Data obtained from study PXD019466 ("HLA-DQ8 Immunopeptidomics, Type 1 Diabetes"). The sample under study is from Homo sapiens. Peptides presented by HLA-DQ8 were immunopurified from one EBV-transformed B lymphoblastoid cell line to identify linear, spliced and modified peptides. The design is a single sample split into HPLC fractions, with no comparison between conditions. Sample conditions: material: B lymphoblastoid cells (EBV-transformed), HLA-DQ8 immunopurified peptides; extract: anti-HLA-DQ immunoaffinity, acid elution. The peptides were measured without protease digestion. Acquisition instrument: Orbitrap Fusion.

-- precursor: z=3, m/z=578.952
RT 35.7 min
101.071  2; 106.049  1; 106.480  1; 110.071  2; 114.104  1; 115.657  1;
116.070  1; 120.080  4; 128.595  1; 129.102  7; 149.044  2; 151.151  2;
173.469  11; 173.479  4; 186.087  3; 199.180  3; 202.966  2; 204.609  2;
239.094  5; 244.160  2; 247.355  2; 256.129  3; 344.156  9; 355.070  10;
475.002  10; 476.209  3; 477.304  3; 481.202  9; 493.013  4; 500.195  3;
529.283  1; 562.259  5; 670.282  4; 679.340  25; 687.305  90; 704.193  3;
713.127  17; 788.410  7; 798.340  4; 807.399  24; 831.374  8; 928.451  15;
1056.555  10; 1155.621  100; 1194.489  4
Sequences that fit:
1. EHDVVVQLQPNGERD, probability 0.90
Theoretical neutral mass: 1733.8333 Da
Explained intensity: 44%
Cleavages seen: 5 of 14
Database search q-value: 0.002
From protein: E3 ubiquitin-protein ligase RNF13 (RNF13, O43567)
Assigned peaks:
101.071,Imm-Q
110.071,Imm-H
344.156,y(6)++
476.209,y(4)
481.202,b(4)
562.259,b(5)-H2O
670.282,y(6)-NH3
679.340,b(6)
687.305,y(6)
798.340,y(7)-NH3
807.399,b(7)
928.451,y(8)